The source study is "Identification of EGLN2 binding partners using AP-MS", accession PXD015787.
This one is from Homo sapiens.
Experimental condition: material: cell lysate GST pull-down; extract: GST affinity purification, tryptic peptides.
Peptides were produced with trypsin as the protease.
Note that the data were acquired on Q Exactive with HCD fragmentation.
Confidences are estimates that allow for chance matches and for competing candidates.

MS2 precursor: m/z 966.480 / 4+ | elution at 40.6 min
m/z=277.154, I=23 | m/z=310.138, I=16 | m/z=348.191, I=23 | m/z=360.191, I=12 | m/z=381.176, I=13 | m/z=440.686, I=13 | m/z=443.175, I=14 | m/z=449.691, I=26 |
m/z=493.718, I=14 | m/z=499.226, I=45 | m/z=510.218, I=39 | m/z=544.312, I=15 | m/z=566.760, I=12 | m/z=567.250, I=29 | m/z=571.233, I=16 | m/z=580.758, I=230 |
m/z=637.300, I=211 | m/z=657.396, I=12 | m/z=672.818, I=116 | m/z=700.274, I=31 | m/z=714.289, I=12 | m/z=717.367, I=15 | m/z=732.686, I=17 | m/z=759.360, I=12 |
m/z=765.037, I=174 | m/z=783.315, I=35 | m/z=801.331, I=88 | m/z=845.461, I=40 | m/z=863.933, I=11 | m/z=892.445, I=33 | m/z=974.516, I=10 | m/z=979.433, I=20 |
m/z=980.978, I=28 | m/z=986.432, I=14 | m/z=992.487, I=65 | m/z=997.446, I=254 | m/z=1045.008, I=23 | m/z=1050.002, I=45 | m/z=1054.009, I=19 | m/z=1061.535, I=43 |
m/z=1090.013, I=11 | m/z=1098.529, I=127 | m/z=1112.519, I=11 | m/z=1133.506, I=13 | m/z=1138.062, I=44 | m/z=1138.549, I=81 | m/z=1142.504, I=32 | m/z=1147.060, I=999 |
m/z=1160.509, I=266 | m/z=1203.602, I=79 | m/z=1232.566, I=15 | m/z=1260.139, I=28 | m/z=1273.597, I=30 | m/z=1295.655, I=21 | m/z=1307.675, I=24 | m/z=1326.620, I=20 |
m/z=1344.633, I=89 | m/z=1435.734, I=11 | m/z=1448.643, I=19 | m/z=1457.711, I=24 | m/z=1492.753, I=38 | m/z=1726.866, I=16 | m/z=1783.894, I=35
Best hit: SPEEGAETPVYLALLPPDAEGPHGQFVSEKRVEQW 0.95
Modified residues: none
Formula: C174H260N44O56
Monoisotopic mass: 3861.8850 Da
Intensity explained: 77%
Backbone bonds with an ion: 22 of 34
Species: Homo sapiens
Residues the ladder does not order: S1-E4, G5-A6, P9-V10, A19-E20, P22-H23, F26-V27, R31-W35
Assignments: 1147.060 = y20^2 | 1160.509 = b11 | 997.446 = b10 | 765.037 = y20^3 | 1098.529 = y19^2 | 1344.633 = b13 | 801.331 = b8 | 1138.549 = y20-NH3^2 | 1203.602 = y21^2 | 992.487 = y17^2 | 1050.002 = y18^2 | 1061.535 = y8 | 845.461 = y6 | 510.218 = internal-PPDAE | 1492.753 = y12 | 1783.894 = y15 | 783.315 = b8-H2O | 892.445 = y15^2 | 1142.504 = b11-H2O | 700.274 = b7 | 1273.597 = b12 | 1260.139 = y22^2 | 1457.711 = b14 | 1307.675 = y10 | 348.191 = internal-YLA | 277.154 = internal-YL | 1295.655 = y23^2 | 1326.620 = b13-H2O | 979.433 = b10-H2O | 732.686 = y19^3 | 1726.866 = y14 | 310.138 = internal-PPD | 571.233 = b6 | 717.367 = y5 | 544.312 = internal-PVYLA | 443.175 = b4 | 381.176 = internal-PPDA | 360.191 = internal-PVY | 657.396 = internal-PVYLAL | 1090.013 = y19-NH3^2 | 863.933 = y14^2 | 1435.734 = y11 | 974.516 = y7